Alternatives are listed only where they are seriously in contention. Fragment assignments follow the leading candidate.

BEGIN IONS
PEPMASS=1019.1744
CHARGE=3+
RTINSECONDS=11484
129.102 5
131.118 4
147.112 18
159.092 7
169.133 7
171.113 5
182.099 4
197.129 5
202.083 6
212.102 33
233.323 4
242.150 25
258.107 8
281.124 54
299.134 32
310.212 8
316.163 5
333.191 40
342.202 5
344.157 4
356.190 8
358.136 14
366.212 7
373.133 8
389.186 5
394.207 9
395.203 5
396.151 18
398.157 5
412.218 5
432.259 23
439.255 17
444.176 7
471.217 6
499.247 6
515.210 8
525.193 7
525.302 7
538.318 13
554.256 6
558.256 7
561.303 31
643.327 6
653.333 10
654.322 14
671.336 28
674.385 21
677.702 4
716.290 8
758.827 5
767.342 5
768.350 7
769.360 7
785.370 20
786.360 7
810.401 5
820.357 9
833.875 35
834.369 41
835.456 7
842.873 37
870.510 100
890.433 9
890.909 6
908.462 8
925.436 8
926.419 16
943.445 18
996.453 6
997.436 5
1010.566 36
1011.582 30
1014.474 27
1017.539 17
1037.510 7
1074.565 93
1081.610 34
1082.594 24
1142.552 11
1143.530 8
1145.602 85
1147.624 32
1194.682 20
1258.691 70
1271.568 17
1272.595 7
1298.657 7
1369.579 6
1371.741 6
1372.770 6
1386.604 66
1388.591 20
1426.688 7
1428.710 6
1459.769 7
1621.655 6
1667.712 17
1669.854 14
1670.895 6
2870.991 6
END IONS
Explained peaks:
147.112 y1 +K
333.191 y2 +W
432.259 y3 +V
561.303 y4 +E
674.385 y5 +L
870.510 y7 +PV
1017.539 y8 +M[Oxidation]
1074.565 y9 +G
1145.602 y10 +A
1258.691 y11 +I
835.456 y15++
171.113 b2 +IG
242.150 b3 +A
356.190 b4 +N
471.217 b5 +D
671.336 b7 +TV
785.370 b8 +N
943.445 b10 +SA
1014.474 b11 +A
1142.552 b12 +Q
1271.568 b13 +E
1386.604 b14 +D
129.102 y1-H2O
316.163 y2-NH3
1010.566 y9-CH4SO
1194.682 y11-CH4SO
554.256 b6-H2O
653.333 b7-H2O
768.350 b8-NH3
925.436 b10-H2O
926.419 b10-NH3
1369.579 b14-NH3
1667.712 b17-NH3
169.133 internal-PV-CO
197.129 internal-PV
202.083 internal-NS
212.102 internal-PN
258.107 internal-QE
281.124 internal-PNS-H2O
299.134 internal-PNS
310.212 internal-PVL
342.202 internal-VLE
344.157 internal-NSAA
358.136 internal-GAND
373.133 internal-QED
389.186 internal-IAGM[Oxidation]
412.218 internal-PNSI
439.255 internal-PVLE
525.302 internal-PNSII
159.092 immonium W
Ranking:
#1 IGANDTVNSAAQEDPNSIIAGM[Oxidation]PVLEVWK (confidence 99%)
Formula: C132H211N35O46S
Theoretical neutral mass: 3054.4968 Da
Precursor error: +1.5 ppm
Intensity explained: 66%
Bond coverage: 21 of 28
Protein: NAD(P) transhydrogenase, mitochondrial (NNT, Q13423)
Species: Homo sapiens
Order not shown by the fragments: I1-G2, T6-V7, S9-A10, P15-I18, P23-V24

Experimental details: Source species: Homo sapiens. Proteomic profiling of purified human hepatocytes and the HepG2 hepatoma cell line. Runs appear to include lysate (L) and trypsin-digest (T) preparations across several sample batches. Conditions of this sample: method: Q Exactive, LC-MS/MS. The peptide ions were fragmented by HCD.